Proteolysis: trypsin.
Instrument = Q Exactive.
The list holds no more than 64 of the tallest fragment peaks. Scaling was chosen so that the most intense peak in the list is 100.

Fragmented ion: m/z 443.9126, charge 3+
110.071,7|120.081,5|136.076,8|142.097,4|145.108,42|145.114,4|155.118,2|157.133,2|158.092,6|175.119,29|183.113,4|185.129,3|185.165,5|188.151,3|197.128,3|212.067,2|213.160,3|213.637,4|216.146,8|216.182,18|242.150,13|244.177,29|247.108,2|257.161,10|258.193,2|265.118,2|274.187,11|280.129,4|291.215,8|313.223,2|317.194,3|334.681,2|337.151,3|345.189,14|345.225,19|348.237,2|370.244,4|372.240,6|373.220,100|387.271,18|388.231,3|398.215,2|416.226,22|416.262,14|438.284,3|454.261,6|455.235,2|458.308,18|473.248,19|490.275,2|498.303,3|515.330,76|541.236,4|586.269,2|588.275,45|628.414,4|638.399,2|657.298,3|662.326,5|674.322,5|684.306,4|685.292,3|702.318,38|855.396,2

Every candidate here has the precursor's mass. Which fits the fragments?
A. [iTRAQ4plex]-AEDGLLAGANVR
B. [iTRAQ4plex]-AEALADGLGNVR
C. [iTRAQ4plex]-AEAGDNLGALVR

[iTRAQ4plex]-AEAGDNLGALVR, labeled C. Looking at matched b and y ions, we get 5 for A, 6 for B and 12 for C.

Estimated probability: 99%
Fragment matches:
ion	m/z
intact tag	145.108
int(AL-CO)	157.133
y1-NH3	158.092
y1	175.119
int(AL)	185.129
int(LV-CO)	185.165
a1	188.151
int(LV)	213.160
b1	216.146
int(LGA)	242.150
y2-NH3	257.161
y2	274.187
a2	317.194
b2	345.189
y3-NH3	370.244
y3	387.271
a3	388.231
b3-H2O	398.215
b3	416.226
b4-H2O	455.235
y4	458.308
b4	473.248
y5-NH3	498.303
y5	515.330
b5	588.275
y6	628.414
a6	674.322
b6-H2O	684.306
b6-NH3	685.292
b6	702.318
b8-NH3	855.396